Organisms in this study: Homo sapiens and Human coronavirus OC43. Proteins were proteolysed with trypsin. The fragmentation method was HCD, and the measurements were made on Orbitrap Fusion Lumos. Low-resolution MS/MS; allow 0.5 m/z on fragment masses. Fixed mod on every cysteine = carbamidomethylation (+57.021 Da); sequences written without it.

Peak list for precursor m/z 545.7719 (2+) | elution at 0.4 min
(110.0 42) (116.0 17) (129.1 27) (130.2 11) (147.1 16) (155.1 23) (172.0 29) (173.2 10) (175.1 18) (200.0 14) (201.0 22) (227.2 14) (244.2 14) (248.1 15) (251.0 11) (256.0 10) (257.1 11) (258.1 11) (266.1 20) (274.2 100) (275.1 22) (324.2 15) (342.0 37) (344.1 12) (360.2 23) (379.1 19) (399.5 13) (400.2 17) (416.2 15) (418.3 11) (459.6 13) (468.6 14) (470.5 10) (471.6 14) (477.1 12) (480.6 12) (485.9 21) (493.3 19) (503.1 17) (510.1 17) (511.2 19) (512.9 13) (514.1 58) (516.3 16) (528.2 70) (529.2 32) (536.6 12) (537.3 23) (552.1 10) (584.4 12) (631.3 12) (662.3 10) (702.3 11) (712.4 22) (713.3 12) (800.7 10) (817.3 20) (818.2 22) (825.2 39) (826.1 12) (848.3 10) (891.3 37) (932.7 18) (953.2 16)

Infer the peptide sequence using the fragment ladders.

Neutral mass 1089.529 Da (precursor m/z 545.7719, 2+).

y ions, from the C-terminus, starting at water plus a proton (19.018):
y1 175.1: +156.1 = R
y2 274.2: +99.1 = V
y? 712.4: +438.2 = a gap (residues unknown)
y? 825.2: +112.8 = L/I
Remaining mass between the last y ion and MH+: 265.3 = tentatively H + K/Q, order unknown

The b ladder begins at 1.007 (a proton) and is read from the N-terminus:
b2 266.1: +265.1 = tentatively H + K/Q, order unknown
b3 379.1: +113.0 = L/I
b4 516.3: +137.2 = H
b5 631.3: +115.0 = D
b6 702.3: +71.0 = A
b7 817.3: +115.0 = D
Difference between MH+ less water and the last b ion: 255.2 = tentatively R + V, order unknown

Putting the steps together: [265.1]LHDADVR. This is not a full sequence. L stands for leucine or isoleucine, which have the same mass.

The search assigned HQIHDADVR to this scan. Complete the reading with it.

HQ weighs 265.117, for the gap of 265.1.
Whole peptide: calculated 1089.532 Da, measured 1089.529.

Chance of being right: 99%
Ion assignments: 175.1 = y1, 248.1 = b2-H2O, 257.1 = y2-NH3, 266.1 = b2, 274.2 = y2, 379.1 = b3, 516.3 = b4, 536.6 = precursor-H2O²⁺, 631.3 = b5, 702.3 = b6, 712.4 = y6, 713.3 = y6+i, 817.3 = b7, 825.2 = y7, 826.1 = y7+i